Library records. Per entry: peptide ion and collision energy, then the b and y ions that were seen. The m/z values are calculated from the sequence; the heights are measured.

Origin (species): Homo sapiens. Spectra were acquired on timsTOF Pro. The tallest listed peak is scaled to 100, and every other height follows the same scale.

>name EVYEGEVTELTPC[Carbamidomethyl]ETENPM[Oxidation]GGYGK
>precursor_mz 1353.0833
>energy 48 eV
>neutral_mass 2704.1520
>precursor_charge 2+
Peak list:
mass_to_charge:424.219, abundance:39, id:y4
mass_to_charge:481.241, abundance:52, id:y5
mass_to_charge:521.224, abundance:30, id:b4
mass_to_charge:578.246, abundance:59, id:b5
mass_to_charge:628.276, abundance:81, id:y6
mass_to_charge:707.288, abundance:70, id:b6
mass_to_charge:725.329, abundance:77, id:y7
mass_to_charge:806.357, abundance:51, id:b7
mass_to_charge:839.372, abundance:36, id:y8
mass_to_charge:907.404, abundance:74, id:b8
mass_to_charge:968.414, abundance:48, id:y9
mass_to_charge:1036.447, abundance:39, id:b9
mass_to_charge:1069.462, abundance:33, id:y10
mass_to_charge:1149.531, abundance:62, id:b10
mass_to_charge:1250.579, abundance:100, id:b11
mass_to_charge:1455.588, abundance:72, id:y13
mass_to_charge:1556.636, abundance:39, id:y14

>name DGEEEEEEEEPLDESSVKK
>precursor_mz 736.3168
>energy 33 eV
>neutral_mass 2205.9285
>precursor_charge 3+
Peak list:
mass_to_charge:275.208, abundance:18, id:y2
mass_to_charge:302.098, abundance:25, id:b3
mass_to_charge:431.141, abundance:10, id:b4
mass_to_charge:461.308, abundance:45, id:y4
mass_to_charge:501.777, abundance:59, id:y9²⁺
mass_to_charge:548.340, abundance:33, id:y5
mass_to_charge:566.298, abundance:62, id:y10²⁺
mass_to_charge:689.226, abundance:31, id:b6
mass_to_charge:695.341, abundance:42, id:y12²⁺
mass_to_charge:759.862, abundance:69, id:y13²⁺
mass_to_charge:792.410, abundance:35, id:y7
mass_to_charge:818.269, abundance:20, id:b7
mass_to_charge:824.383, abundance:100, id:y14²⁺
mass_to_charge:888.905, abundance:33, id:y15²⁺
mass_to_charge:905.494, abundance:39, id:y8
mass_to_charge:947.311, abundance:18, id:b8
mass_to_charge:953.426, abundance:21, id:y16²⁺
mass_to_charge:1002.547, abundance:49, id:y9
mass_to_charge:1076.354, abundance:9, id:b9
mass_to_charge:1131.589, abundance:42, id:y10
mass_to_charge:1260.632, abundance:16, id:y11
mass_to_charge:1389.674, abundance:36, id:y12

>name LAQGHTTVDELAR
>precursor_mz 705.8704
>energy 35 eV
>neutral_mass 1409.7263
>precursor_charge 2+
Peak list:
mass_to_charge:313.187, abundance:28, id:b3
mass_to_charge:359.240, abundance:51, id:y3
mass_to_charge:370.208, abundance:24, id:b4
mass_to_charge:488.283, abundance:37, id:y4
mass_to_charge:507.267, abundance:30, id:b5
mass_to_charge:603.310, abundance:40, id:y5
mass_to_charge:608.315, abundance:14, id:b6
mass_to_charge:702.378, abundance:37, id:y6
mass_to_charge:709.363, abundance:27, id:b7
mass_to_charge:803.426, abundance:100, id:y7
mass_to_charge:808.431, abundance:24, id:b8
mass_to_charge:904.473, abundance:81, id:y8
mass_to_charge:923.458, abundance:93, id:b9
mass_to_charge:1041.532, abundance:33, id:y9
mass_to_charge:1052.501, abundance:15, id:b10
mass_to_charge:1098.554, abundance:24, id:y10
mass_to_charge:1226.612, abundance:55, id:y11

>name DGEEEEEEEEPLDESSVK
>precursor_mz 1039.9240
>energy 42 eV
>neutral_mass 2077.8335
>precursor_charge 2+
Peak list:
mass_to_charge:302.098, abundance:100, id:b3
mass_to_charge:333.213, abundance:48, id:y3
mass_to_charge:420.245, abundance:61, id:y4
mass_to_charge:431.141, abundance:87, id:b4
mass_to_charge:549.288, abundance:50, id:y5
mass_to_charge:560.183, abundance:66, id:b5
mass_to_charge:664.315, abundance:52, id:y6
mass_to_charge:689.226, abundance:45, id:b6
mass_to_charge:777.399, abundance:50, id:y7
mass_to_charge:818.269, abundance:59, id:b7
mass_to_charge:874.452, abundance:86, id:y8
mass_to_charge:947.311, abundance:63, id:b8
mass_to_charge:1003.494, abundance:37, id:y9
mass_to_charge:1076.354, abundance:51, id:b9
mass_to_charge:1132.537, abundance:46, id:y10
mass_to_charge:1205.396, abundance:45, id:b10
mass_to_charge:1261.579, abundance:35, id:y11
mass_to_charge:1390.622, abundance:54, id:y12
mass_to_charge:1415.533, abundance:54, id:b12
mass_to_charge:1519.665, abundance:12, id:y13
mass_to_charge:1530.560, abundance:53, id:b13
mass_to_charge:1659.603, abundance:37, id:b14

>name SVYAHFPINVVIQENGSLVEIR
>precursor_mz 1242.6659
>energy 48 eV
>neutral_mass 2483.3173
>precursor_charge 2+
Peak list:
mass_to_charge:417.246, abundance:57, id:y3
mass_to_charge:421.208, abundance:100, id:b4
mass_to_charge:558.267, abundance:95, id:b5
mass_to_charge:705.336, abundance:88, id:b6
mass_to_charge:1016.537, abundance:13, id:y9
mass_to_charge:1029.515, abundance:32, id:b9
mass_to_charge:1227.652, abundance:69, id:b11

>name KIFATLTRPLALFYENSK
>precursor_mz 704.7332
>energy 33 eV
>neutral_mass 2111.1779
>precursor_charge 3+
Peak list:
mass_to_charge:348.188, abundance:66, id:y3
mass_to_charge:389.255, abundance:30, id:b3
mass_to_charge:460.292, abundance:34, id:b4
mass_to_charge:477.230, abundance:21, id:y4
mass_to_charge:561.340, abundance:15, id:b5
mass_to_charge:606.877, abundance:41, id:b11²⁺
mass_to_charge:640.294, abundance:29, id:y5
mass_to_charge:663.419, abundance:54, id:b12²⁺
mass_to_charge:674.424, abundance:32, id:b6
mass_to_charge:719.888, abundance:37, id:y12²⁺
mass_to_charge:776.430, abundance:16, id:y13²⁺
mass_to_charge:787.362, abundance:32, id:y6
mass_to_charge:826.954, abundance:43, id:y14²⁺
mass_to_charge:862.473, abundance:45, id:y15²⁺
mass_to_charge:931.572, abundance:16, id:b8
mass_to_charge:936.007, abundance:76, id:y16²⁺
mass_to_charge:971.483, abundance:20, id:y8
mass_to_charge:983.543, abundance:18, id:b17²⁺
mass_to_charge:992.549, abundance:100, id:y17²⁺
mass_to_charge:1325.830, abundance:16, id:b12

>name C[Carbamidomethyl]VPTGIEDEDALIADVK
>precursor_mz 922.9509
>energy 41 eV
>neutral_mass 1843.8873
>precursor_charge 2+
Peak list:
mass_to_charge:246.181, abundance:16, id:y2
mass_to_charge:260.106, abundance:25, id:b2
mass_to_charge:361.208, abundance:72, id:y3
mass_to_charge:432.245, abundance:53, id:y4
mass_to_charge:458.207, abundance:59, id:b4
mass_to_charge:515.228, abundance:17, id:b5
mass_to_charge:545.329, abundance:100, id:y5
mass_to_charge:628.312, abundance:73, id:b6
mass_to_charge:658.413, abundance:33, id:y6
mass_to_charge:729.451, abundance:22, id:y7
mass_to_charge:757.355, abundance:41, id:b7
mass_to_charge:844.477, abundance:15, id:y8
mass_to_charge:973.520, abundance:44, id:y9
mass_to_charge:1088.547, abundance:31, id:y10
mass_to_charge:1187.489, abundance:17, id:b11
mass_to_charge:1217.590, abundance:36, id:y11
mass_to_charge:1387.695, abundance:8, id:y13
mass_to_charge:1488.743, abundance:29, id:y14
mass_to_charge:1585.796, abundance:17, id:y15

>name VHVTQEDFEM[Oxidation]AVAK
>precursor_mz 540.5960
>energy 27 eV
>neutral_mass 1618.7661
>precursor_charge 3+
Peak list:
mass_to_charge:218.150, abundance:96, id:y2
mass_to_charge:237.135, abundance:55, id:b2
mass_to_charge:317.218, abundance:54, id:y3
mass_to_charge:336.203, abundance:9, id:b3
mass_to_charge:405.193, abundance:47, id:b7²⁺
mass_to_charge:437.251, abundance:21, id:b4
mass_to_charge:463.718, abundance:36, id:y8²⁺
mass_to_charge:535.291, abundance:25, id:y5
mass_to_charge:565.309, abundance:100, id:b5
mass_to_charge:664.333, abundance:68, id:y6
mass_to_charge:694.352, abundance:32, id:b6
mass_to_charge:809.379, abundance:57, id:b7
mass_to_charge:811.402, abundance:50, id:y7
mass_to_charge:926.429, abundance:17, id:y8
mass_to_charge:956.447, abundance:20, id:b8
mass_to_charge:1085.490, abundance:9, id:b9

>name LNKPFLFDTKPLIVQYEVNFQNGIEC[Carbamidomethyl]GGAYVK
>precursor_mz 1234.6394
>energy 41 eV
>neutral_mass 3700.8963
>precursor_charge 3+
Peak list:
mass_to_charge:480.282, abundance:40, id:y4
mass_to_charge:594.325, abundance:14, id:y6
mass_to_charge:713.434, abundance:60, id:b6
mass_to_charge:754.355, abundance:65, id:y7
mass_to_charge:764.450, abundance:31, id:b13²⁺
mass_to_charge:860.503, abundance:50, id:b7
mass_to_charge:878.014, abundance:100, id:b15²⁺
mass_to_charge:883.398, abundance:36, id:y8
mass_to_charge:975.530, abundance:80, id:b8
mass_to_charge:996.482, abundance:58, id:y9
mass_to_charge:1024.067, abundance:92, id:b17²⁺
mass_to_charge:1038.478, abundance:58, id:y18²⁺
mass_to_charge:1073.601, abundance:50, id:b18²⁺
mass_to_charge:1167.546, abundance:57, id:y11
mass_to_charge:1204.672, abundance:12, id:b10
mass_to_charge:1268.186, abundance:23, id:b21²⁺
mass_to_charge:1325.207, abundance:52, id:b22²⁺
mass_to_charge:1353.718, abundance:37, id:b23²⁺
mass_to_charge:1410.260, abundance:12, id:b24²⁺
mass_to_charge:1474.781, abundance:72, id:b25²⁺

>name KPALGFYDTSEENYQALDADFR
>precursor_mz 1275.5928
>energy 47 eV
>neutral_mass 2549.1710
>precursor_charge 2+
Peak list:
mass_to_charge:322.187, abundance:100, id:y2
mass_to_charge:410.276, abundance:53, id:b4
mass_to_charge:467.298, abundance:28, id:b5
mass_to_charge:508.251, abundance:38, id:y4
mass_to_charge:614.366, abundance:75, id:b6
mass_to_charge:736.362, abundance:77, id:y6
mass_to_charge:892.456, abundance:45, id:b8
mass_to_charge:993.504, abundance:49, id:b9
mass_to_charge:1098.521, abundance:25, id:y9
mass_to_charge:1209.579, abundance:38, id:b11

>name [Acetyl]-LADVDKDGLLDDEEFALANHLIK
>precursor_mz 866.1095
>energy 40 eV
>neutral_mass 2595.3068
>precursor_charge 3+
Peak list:
mass_to_charge:260.197, abundance:32, id:y2
mass_to_charge:342.166, abundance:37, id:b3
mass_to_charge:373.281, abundance:26, id:y3
mass_to_charge:441.234, abundance:37, id:b4
mass_to_charge:510.340, abundance:37, id:y4
mass_to_charge:513.808, abundance:39, id:y9²⁺
mass_to_charge:541.790, abundance:58, id:b10²⁺
mass_to_charge:556.261, abundance:34, id:b5
mass_to_charge:578.330, abundance:64, id:y10²⁺
mass_to_charge:624.383, abundance:93, id:y5
mass_to_charge:642.851, abundance:17, id:y11²⁺
mass_to_charge:656.817, abundance:34, id:b12²⁺
mass_to_charge:684.356, abundance:45, id:b6
mass_to_charge:695.420, abundance:59, id:y6
mass_to_charge:700.364, abundance:39, id:y12²⁺
mass_to_charge:721.338, abundance:53, id:b13²⁺
mass_to_charge:757.878, abundance:36, id:y13²⁺
mass_to_charge:785.860, abundance:21, id:b14²⁺
mass_to_charge:799.383, abundance:15, id:b7
mass_to_charge:808.504, abundance:100, id:y7
mass_to_charge:856.405, abundance:44, id:b8
mass_to_charge:859.394, abundance:14, id:b15²⁺
mass_to_charge:879.541, abundance:58, id:y8
mass_to_charge:894.912, abundance:39, id:b16²⁺
mass_to_charge:969.489, abundance:25, id:b9
mass_to_charge:1026.609, abundance:37, id:y9
mass_to_charge:1078.547, abundance:32, id:y19²⁺
mass_to_charge:1082.573, abundance:60, id:b10
mass_to_charge:1112.524, abundance:9, id:b20²⁺
mass_to_charge:1128.081, abundance:56, id:y20²⁺
mass_to_charge:1155.652, abundance:25, id:y10
mass_to_charge:1169.066, abundance:71, id:b21²⁺
mass_to_charge:1185.595, abundance:49, id:y21²⁺
mass_to_charge:1197.600, abundance:36, id:b11
mass_to_charge:1221.113, abundance:37, id:y22²⁺
mass_to_charge:1225.608, abundance:34, id:b22²⁺

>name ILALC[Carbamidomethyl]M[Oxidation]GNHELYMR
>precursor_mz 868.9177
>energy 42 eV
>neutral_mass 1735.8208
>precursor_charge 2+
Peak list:
mass_to_charge:227.175, abundance:39, id:b2
mass_to_charge:298.213, abundance:100, id:b3
mass_to_charge:306.159, abundance:50, id:y2
mass_to_charge:469.223, abundance:39, id:y3
mass_to_charge:582.307, abundance:36, id:y4
mass_to_charge:711.349, abundance:44, id:y5
mass_to_charge:718.363, abundance:14, id:b6
mass_to_charge:848.408, abundance:27, id:y6
mass_to_charge:889.427, abundance:12, id:b8
mass_to_charge:962.451, abundance:17, id:y7
mass_to_charge:1019.473, abundance:35, id:y8
mass_to_charge:1026.486, abundance:5, id:b9
mass_to_charge:1155.529, abundance:18, id:b10
mass_to_charge:1166.508, abundance:12, id:y9
mass_to_charge:1268.613, abundance:29, id:b11
mass_to_charge:1431.676, abundance:11, id:b12